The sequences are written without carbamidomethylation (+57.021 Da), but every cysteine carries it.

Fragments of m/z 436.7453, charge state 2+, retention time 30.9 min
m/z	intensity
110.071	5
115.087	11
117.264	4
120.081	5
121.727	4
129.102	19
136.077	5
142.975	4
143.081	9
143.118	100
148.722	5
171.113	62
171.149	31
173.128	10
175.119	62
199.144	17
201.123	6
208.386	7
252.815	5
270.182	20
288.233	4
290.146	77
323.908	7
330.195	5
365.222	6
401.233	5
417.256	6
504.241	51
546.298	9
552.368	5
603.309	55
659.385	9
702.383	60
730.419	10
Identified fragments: {"y1": 175.119, "y2": 290.146, "y4": 504.241, "y5": 603.309, "y6": 702.383, "b2": 171.113, "b3": 270.182, "a2": 143.118, "internal VV-CO": 171.149, "internal VV": 199.144}
Matches:
  AVVVVDDR (very high)
Modified residues: none
Calculated mass: 871.4763 Da
Share of listed intensity explained: 77%
Bonds covered: 5 of 7
Source protein: Paraspeckle component 1 (PSPC1, Q8WXF1)
Organism: Homo sapiens
Residues the ladder does not order: A1-V2, V5-D6

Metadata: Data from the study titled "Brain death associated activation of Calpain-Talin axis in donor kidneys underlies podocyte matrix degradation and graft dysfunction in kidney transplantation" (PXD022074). Sample organism: Homo sapiens. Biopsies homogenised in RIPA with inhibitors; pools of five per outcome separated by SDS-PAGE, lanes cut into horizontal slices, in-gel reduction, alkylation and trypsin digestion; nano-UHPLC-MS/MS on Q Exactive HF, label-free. Protease for the digest: trypsin. Acquisition instrument: Q Exactive HF.